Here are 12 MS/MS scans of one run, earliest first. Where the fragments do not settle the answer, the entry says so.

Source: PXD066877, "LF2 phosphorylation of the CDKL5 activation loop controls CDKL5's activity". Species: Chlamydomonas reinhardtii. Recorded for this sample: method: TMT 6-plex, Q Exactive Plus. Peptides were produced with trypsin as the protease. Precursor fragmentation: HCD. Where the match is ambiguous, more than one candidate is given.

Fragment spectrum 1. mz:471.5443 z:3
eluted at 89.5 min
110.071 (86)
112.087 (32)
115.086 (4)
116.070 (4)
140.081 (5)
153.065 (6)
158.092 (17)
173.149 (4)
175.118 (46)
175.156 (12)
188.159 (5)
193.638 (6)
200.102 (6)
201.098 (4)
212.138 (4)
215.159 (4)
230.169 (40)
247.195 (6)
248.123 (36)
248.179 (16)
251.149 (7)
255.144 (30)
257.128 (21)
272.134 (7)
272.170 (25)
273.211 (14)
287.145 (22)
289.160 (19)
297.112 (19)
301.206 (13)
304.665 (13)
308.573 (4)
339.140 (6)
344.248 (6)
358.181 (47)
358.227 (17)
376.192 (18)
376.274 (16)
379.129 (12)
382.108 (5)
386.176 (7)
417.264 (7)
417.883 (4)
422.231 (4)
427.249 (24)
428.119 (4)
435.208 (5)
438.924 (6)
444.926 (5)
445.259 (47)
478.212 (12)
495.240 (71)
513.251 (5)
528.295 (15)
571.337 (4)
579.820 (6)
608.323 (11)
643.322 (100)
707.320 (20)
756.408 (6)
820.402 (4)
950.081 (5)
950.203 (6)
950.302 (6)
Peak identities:
110.071  immonium H
112.087  immonium R-NH3
158.092  y1-NH3
175.118  y1
230.169  intact tag
248.123  y4-H3PO4++
251.149  internal IH
272.134  y2-NH3
273.211  a1
289.160  y2
297.112  y4++
301.206  b1
304.665  y5-H3PO4++
358.181  y3-H3PO4
358.227  b2
417.264  a3
427.249  b3-H2O
445.259  b3
495.240  y4-H3PO4
528.295  b4-CH4SO
608.323  y5-H3PO4
643.322  b5-CH4SO
707.320  b5
756.408  b6-CH4SO
820.402  b6
Call: [+229.1629]-AGSM[+15.9949]DIHS[+79.9663]NR
Probability: 99%
Runners-up: -
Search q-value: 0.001

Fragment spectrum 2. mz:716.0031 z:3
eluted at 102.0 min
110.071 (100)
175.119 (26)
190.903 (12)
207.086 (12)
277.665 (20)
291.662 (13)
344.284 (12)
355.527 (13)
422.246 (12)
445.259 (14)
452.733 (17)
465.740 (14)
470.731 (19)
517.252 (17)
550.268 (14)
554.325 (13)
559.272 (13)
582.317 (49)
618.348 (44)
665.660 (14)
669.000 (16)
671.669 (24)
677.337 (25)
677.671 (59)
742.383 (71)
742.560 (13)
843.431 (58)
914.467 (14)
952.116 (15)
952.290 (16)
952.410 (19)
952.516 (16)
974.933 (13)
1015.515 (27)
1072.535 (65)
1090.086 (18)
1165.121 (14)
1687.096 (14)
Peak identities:
110.071  immonium H
175.119  y1
291.662  b4++
445.259  b3
517.252  b9-H3PO4++
554.325  a4
582.317  b4
742.383  y7
843.431  y8
914.467  y9
1015.515  y10
1072.535  y11
Call: [+229.1629]-AGSHTS[+79.9663]SHGTATGPGEQVR
Probability: 35%
Runners-up: [+229.1629]-AGSHTSS[+79.9663]HGTATGPGEQVR (confidence 35%); [+229.1629]-AGSHT[+79.9663]SSHGTATGPGEQVR (confidence 15%)
The peaks do not settle the modification site.

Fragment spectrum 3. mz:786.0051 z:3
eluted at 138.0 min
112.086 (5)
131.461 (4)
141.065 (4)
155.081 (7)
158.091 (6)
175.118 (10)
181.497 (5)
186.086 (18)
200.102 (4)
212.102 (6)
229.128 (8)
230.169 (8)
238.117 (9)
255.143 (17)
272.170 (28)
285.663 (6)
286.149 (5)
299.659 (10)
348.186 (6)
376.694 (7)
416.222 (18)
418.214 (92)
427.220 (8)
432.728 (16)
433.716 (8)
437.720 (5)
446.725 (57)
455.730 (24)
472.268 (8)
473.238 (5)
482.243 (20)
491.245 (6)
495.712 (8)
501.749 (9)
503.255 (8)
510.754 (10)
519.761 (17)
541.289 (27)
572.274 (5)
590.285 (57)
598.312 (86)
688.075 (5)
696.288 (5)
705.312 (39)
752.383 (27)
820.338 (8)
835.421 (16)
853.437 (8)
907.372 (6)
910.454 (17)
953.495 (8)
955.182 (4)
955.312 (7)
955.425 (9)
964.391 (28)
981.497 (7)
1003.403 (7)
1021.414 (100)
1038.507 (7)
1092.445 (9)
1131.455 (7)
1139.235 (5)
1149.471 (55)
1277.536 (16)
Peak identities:
112.086  immonium R-NH3
155.081  internal GP
158.091  y1-NH3
175.118  y1
186.086  internal GAG
200.102  y4-NH3++
212.102  internal GPG
230.169  intact tag
255.143  y2-NH3
272.170  y2
416.222  y4
472.268  b4
503.255  y5
541.289  b5-H3PO4
572.274  y6-H2O
590.285  y6
598.312  b6-H3PO4
696.288  b6
705.312  y7
752.383  b8-H3PO4
820.338  y8
853.437  b9-H3PO4
907.372  y9
910.454  b10-H3PO4
964.391  y10
981.497  b11-H3PO4
1003.403  y11-H2O
1021.414  y11
1038.507  b12-H3PO4
1092.445  y12
1131.455  y13-H2O
1149.471  y13
1277.536  y15
Call: [+229.1629]-AGGGS[+79.9663]GPGTGAGAGAGGSDDSSGSPR
Probability: 99%
Runners-up: -
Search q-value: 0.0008

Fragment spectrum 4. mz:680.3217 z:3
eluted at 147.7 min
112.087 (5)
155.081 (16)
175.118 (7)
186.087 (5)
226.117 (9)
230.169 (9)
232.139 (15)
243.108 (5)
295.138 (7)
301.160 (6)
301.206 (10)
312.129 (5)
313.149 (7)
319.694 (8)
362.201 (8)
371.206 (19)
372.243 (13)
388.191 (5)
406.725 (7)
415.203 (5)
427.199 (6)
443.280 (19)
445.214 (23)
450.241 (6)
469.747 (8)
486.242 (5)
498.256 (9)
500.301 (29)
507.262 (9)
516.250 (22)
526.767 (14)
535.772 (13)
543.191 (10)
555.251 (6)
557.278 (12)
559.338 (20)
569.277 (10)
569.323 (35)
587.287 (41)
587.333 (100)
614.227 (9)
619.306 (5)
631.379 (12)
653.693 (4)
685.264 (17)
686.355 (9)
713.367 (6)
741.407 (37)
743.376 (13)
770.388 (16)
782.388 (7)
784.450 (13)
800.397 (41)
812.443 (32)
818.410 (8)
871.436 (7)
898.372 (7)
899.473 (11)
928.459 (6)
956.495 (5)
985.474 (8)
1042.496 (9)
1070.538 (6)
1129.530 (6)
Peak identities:
112.087  immonium R-NH3
155.081  internal PG
175.118  y1
186.087  internal GGA
226.117  internal PGA
230.169  intact tag
232.139  y2
243.108  internal GGGA
301.160  y3-H3PO4
301.206  b1
313.149  internal AGSP
372.243  b2
388.191  y4-H3PO4
443.280  b3
445.214  y5-H3PO4
500.301  b4
516.250  y6-H3PO4
543.191  y5
559.338  a5
569.323  b5-H2O
587.287  y7-H3PO4
587.333  b5
614.227  y6
685.264  y7
686.355  y8-H3PO4
741.407  b7
743.376  y9-H3PO4
784.450  a8
800.397  y10-H3PO4
812.443  b8
871.436  y11-H3PO4
898.372  y10
899.473  b9
928.459  y12-H3PO4
956.495  b10
985.474  y13-H3PO4
1042.496  y14-H3PO4
1070.538  b12
1129.530  y15-H3PO4
Call: [+229.1629]-AAAGSPGASGGGAGGVAAGSS[+79.9663]GR
Probability: 95%
Runners-up: [+229.1629]-AAAGSPGASGGGAGGVAAGS[+79.9663]SGR (confidence 5%)
The peaks do not settle the modification site.

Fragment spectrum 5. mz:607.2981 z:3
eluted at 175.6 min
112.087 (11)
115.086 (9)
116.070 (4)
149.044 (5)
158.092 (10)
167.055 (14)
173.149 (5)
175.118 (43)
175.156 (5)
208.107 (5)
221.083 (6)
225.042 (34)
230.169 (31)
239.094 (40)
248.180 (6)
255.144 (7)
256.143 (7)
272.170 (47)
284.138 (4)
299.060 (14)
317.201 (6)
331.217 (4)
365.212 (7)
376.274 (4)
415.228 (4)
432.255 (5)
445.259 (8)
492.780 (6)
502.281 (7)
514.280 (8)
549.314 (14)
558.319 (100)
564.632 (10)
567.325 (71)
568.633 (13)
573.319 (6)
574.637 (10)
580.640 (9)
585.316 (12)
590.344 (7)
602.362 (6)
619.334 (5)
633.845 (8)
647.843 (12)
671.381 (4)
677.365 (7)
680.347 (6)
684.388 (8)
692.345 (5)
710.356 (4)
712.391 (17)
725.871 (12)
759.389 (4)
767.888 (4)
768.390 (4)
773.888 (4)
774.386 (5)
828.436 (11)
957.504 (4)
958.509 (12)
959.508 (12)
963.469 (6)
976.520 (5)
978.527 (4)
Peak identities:
112.087  immonium R-NH3
158.092  y1-NH3
175.118  y1
230.169  intact tag
255.144  y2-NH3
272.170  y2
317.201  b1
365.212  b6++
445.259  b3
502.281  b4
573.319  b5
574.637  p-H3PO4+++
619.334  b11++
647.843  b12++
710.356  y8-H3PO4
712.391  b6-NH3
725.871  b14-H3PO4++
Call: [+229.1629]-SAGGARPWPAGGSS[+79.9663]PR
Probability: 95%
Runners-up: [+229.1629]-SAGGARPWPAGGS[+79.9663]SPR (confidence 5%)
The peaks do not settle the modification site.

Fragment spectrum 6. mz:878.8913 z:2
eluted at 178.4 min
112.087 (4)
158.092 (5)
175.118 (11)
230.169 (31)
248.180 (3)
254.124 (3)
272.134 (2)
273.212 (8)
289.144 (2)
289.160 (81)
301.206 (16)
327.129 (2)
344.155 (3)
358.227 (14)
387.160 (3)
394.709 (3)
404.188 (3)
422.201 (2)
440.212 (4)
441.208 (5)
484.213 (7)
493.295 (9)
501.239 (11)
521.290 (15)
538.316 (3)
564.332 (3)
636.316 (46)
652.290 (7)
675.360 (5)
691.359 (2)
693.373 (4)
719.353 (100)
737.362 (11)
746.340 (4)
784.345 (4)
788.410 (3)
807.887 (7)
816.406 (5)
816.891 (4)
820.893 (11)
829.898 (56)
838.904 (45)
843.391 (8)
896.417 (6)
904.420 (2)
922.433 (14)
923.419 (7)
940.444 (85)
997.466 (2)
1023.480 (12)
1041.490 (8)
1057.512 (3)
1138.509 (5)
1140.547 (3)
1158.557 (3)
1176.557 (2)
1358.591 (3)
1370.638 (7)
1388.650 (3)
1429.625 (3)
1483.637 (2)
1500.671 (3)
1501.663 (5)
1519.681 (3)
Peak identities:
112.087  immonium R-NH3
158.092  y1-NH3
175.118  y1
230.169  intact tag
272.134  y3-NH3
273.212  a1
289.160  y3
301.206  b1
327.129  internal PDGG
358.227  b2
387.160  y4-NH3
404.188  y4
422.201  y9++
440.212  internal PPSGT
484.213  y5-NH3
493.295  a3
501.239  y5
521.290  b3
636.316  b4
719.353  b5-H3PO4
746.340  y8
816.406  b6-H3PO4
829.898  p-H3PO4++
843.391  y9
922.433  y10-H2O
923.419  y10-NH3
940.444  y10
1023.480  y11-H3PO4
1057.512  b9-H3PO4
1138.509  y12-H3PO4
1158.557  b10-H3PO4
1358.591  y14-H3PO4
1370.638  b12-H3PO4
Call: [+229.1629]-AGYDT[+79.9663]PPSGTPDGGR
Probability: 99%
Runners-up: -
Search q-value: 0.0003

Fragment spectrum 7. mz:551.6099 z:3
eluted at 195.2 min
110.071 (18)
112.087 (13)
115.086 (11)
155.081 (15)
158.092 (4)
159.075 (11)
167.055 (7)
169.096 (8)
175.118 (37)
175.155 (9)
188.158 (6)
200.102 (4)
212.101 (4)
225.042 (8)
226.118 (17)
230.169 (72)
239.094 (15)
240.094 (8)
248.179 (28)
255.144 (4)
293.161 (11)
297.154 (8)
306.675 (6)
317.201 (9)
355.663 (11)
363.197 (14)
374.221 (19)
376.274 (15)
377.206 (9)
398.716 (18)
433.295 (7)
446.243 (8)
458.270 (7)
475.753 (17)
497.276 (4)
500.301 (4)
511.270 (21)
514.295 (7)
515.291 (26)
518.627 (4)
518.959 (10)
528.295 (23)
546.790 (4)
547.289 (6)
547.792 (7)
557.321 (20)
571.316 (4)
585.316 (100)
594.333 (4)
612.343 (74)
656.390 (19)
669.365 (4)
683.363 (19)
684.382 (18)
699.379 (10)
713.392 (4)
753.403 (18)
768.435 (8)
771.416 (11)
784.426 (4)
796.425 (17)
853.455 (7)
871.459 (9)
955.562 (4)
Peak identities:
112.087  immonium R-NH3
155.081  internal GP
158.092  y1-NH3
159.075  internal SA
175.118  y1
212.101  internal GPG
230.169  intact tag
306.675  y6-H3PO4++
317.201  b1
355.663  y6++
374.221  b2
458.270  y4-H3PO4
500.301  a4
515.291  y5-H3PO4
528.295  b4
557.321  a5
585.316  b5
612.343  y6-H3PO4
656.390  a6
684.382  b6
713.392  y7-H3PO4
753.403  b7-H2O
771.416  b7
784.426  y8-H3PO4
871.459  y9-H3PO4
Call: [+229.1629]-SGPGGVSATPGS[+79.9663]TIR
Probability: 70%
Runners-up: [+229.1629]-SGPGGVSATPGST[+79.9663]IR (confidence 30%)
The peaks do not settle the modification site.

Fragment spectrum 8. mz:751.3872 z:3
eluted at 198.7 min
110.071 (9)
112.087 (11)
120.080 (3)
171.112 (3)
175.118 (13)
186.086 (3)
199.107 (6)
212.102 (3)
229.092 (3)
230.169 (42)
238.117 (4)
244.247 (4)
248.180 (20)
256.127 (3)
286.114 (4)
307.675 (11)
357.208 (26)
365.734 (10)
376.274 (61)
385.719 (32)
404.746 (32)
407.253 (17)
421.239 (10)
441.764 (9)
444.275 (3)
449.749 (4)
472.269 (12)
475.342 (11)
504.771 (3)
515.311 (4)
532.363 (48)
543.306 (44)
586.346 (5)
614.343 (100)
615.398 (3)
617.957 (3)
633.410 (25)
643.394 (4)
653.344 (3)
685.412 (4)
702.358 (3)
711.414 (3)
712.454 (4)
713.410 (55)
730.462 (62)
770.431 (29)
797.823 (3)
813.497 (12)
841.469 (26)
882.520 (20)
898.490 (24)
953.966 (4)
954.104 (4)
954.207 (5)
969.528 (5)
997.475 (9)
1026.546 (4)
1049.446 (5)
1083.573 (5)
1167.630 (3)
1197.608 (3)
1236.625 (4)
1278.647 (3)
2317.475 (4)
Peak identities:
171.112  internal AV
186.086  internal GGA
199.107  internal PT
229.092  internal GGN
230.169  intact tag
238.117  internal PTG-H2O
256.127  internal PTG
286.114  internal GGNG
365.734  y5++
376.274  y1
407.253  y6-H3PO4++
444.275  a4
472.269  b4
475.342  y2
515.311  a5
532.363  y3
543.306  b5
586.346  a6
614.343  b6
615.398  y4-H2O
633.410  y4
685.412  a7
712.454  y5-H2O
713.410  b7
730.462  y5
770.431  b8
813.497  y6-H3PO4
841.469  b9
898.490  b10
969.528  b11
1026.546  b12
1083.573  b13
1197.608  b14
1236.625  b15-H2O
Call: [+229.1629]-GGGAAAVGAGAGGNGST[+79.9663]PTGVK[+229.1629]
Probability: 95%
Runners-up: -

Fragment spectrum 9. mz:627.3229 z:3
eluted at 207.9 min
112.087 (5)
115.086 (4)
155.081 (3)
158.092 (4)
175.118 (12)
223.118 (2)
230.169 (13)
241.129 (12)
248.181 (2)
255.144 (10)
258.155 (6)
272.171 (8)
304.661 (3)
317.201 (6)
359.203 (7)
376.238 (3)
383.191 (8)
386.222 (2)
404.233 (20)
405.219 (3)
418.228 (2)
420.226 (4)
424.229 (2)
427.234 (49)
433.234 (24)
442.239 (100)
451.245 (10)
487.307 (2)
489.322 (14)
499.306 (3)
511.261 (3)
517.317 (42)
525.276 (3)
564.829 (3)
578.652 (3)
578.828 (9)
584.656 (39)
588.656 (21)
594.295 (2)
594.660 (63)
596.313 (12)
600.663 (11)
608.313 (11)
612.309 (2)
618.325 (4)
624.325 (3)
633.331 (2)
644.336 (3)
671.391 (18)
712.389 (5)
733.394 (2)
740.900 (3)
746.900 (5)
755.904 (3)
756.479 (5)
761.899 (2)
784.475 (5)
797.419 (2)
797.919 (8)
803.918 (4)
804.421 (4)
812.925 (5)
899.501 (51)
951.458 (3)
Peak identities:
112.087  immonium R-NH3
155.081  internal PG
158.092  y1-NH3
175.118  y1
230.169  intact tag
255.144  y2-NH3
258.155  internal TR
272.171  y2
317.201  b1
359.203  y3
376.238  a2
383.191  internal PGID
386.222  b2-H2O
404.233  b2
442.239  y4-H2O
489.322  a3
499.306  b3-H2O
517.317  b3
578.828  b9++
594.660  p-H3PO4+++
633.331  y12-H3PO4++
671.391  b5
712.389  b12-H3PO4++
733.394  y14-H3PO4++
755.904  b13-H3PO4++
756.479  a6
784.475  b6
899.501  b7
Call: [+229.1629]-SSLPGIDTRPS[+79.9663]TSPR
Probability: 60%
Runners-up: [+229.1629]-SSLPGIDT[+79.9663]RPSTSPR (confidence 35%)
The peaks do not settle the modification site.

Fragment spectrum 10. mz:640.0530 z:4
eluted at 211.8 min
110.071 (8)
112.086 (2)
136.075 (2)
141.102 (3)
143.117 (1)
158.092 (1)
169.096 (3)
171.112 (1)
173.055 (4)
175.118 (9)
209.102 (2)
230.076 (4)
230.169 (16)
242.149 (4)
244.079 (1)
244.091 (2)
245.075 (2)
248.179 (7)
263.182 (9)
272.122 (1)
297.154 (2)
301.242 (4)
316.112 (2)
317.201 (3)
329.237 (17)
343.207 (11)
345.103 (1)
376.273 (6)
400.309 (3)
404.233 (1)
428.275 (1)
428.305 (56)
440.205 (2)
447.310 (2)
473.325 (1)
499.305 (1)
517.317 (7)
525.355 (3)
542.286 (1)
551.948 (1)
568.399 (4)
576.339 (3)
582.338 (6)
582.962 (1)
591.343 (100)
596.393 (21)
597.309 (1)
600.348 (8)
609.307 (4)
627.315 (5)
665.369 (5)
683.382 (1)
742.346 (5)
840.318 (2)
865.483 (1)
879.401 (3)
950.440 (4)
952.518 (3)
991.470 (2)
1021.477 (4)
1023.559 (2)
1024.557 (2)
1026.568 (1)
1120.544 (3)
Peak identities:
110.071  immonium H
112.086  immonium R-NH3
141.102  internal PA-CO
143.117  internal AV-CO
158.092  y1-NH3
169.096  internal PA
171.112  internal AV
173.055  internal DG
175.118  y1
209.102  internal AH
230.076  internal DGG
230.169  intact tag
242.149  internal AAV
244.091  internal QD
245.075  internal DE
272.122  internal EAA
297.154  internal PAQ
301.242  a1
316.112  internal DEA
329.237  b1
343.207  y3
345.103  internal DGGD
400.309  a2
428.305  b2
440.205  y9-H3PO4++
525.355  b3
568.399  a4
596.393  b4
627.315  y7-H3PO4
742.346  y8-H3PO4
840.318  y8
879.401  y9-H3PO4
950.440  y10-H3PO4
1021.477  y11-H3PO4
1120.544  y12-H3PO4
Call: [+229.1629]-VVPAQDGGDEAAVAAHDAGSS[+79.9663]PAR
Probability: 75%
Runners-up: [+229.1629]-VVPAQDGGDEAAVAAHDAGS[+79.9663]SPAR (confidence 20%)
The peaks do not settle the modification site.

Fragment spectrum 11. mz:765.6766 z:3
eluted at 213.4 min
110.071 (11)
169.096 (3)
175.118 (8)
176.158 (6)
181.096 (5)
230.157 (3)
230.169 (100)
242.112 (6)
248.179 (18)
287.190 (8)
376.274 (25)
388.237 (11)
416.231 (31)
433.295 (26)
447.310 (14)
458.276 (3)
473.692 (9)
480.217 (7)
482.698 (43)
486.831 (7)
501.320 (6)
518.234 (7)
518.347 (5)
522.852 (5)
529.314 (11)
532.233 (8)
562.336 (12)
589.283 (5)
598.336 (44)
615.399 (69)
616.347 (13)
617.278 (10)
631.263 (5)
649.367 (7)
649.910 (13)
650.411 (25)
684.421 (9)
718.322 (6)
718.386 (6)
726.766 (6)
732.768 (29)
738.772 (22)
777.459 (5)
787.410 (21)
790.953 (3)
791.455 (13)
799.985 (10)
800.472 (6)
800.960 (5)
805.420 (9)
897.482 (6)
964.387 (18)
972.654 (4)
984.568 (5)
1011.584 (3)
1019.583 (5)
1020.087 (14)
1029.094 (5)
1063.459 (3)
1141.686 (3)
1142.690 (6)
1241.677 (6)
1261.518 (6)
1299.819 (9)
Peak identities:
110.071  immonium H
230.169  intact tag
242.112  b2
376.274  y1
433.295  y2
473.692  b8-H2O++
480.217  b4
482.698  b8++
532.233  b9++
562.336  y3
589.283  a5
617.278  b5
631.263  b11-H3PO4++
649.367  y4
718.322  b6
718.386  y5-H2O
805.420  y6-H2O
964.387  b8
1063.459  b9
1261.518  b11-H3PO4
Call: [+42.0106]-AQTHHTMDVES[+79.9663]LSSSEGK[+229.1629]
Probability: 60%
Runners-up: [+42.0106]-AQTHHTMDVESLSS[+79.9663]SEGK[+229.1629] (confidence 25%); [+42.0106]-AQTHHTMDVESLS[+79.9663]SSEGK[+229.1629] (confidence 10%)
The peaks do not settle the modification site.

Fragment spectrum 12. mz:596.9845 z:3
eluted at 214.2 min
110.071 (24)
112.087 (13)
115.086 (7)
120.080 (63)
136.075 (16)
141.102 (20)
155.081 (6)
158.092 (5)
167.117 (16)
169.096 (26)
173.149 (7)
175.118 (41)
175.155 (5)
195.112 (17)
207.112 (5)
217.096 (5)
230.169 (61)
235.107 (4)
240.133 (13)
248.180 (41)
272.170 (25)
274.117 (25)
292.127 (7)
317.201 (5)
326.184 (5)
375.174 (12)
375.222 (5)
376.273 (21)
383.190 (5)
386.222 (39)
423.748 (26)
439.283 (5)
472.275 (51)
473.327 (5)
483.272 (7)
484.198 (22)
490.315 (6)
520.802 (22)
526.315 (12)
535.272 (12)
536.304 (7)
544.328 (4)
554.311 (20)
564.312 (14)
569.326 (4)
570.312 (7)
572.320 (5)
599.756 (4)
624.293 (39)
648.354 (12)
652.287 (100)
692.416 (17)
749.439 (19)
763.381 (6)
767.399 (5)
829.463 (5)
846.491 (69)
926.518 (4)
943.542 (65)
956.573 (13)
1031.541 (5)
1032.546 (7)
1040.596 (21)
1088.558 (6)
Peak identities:
110.071  immonium H
112.087  immonium R-NH3
141.102  internal PA-CO
155.081  internal PG
158.092  y1-NH3
167.117  internal PP-CO
169.096  internal PA
175.118  y1
195.112  internal PP
230.169  intact tag
317.201  b1
375.222  y7++
386.222  b2-H3PO4
423.748  y8++
472.275  y9++
483.272  b3-H3PO4
484.198  b2
520.802  y10++
554.311  b4-H3PO4
569.326  y11++
624.293  a4
652.287  b4
692.416  y6
749.439  y7
829.463  y8-NH3
846.491  y8
926.518  y9-NH3
943.542  y9
1040.596  y10
Call: [+229.1629]-SS[+79.9663]PAPPPPGPGLLHR
Probability: 98%
Runners-up: -
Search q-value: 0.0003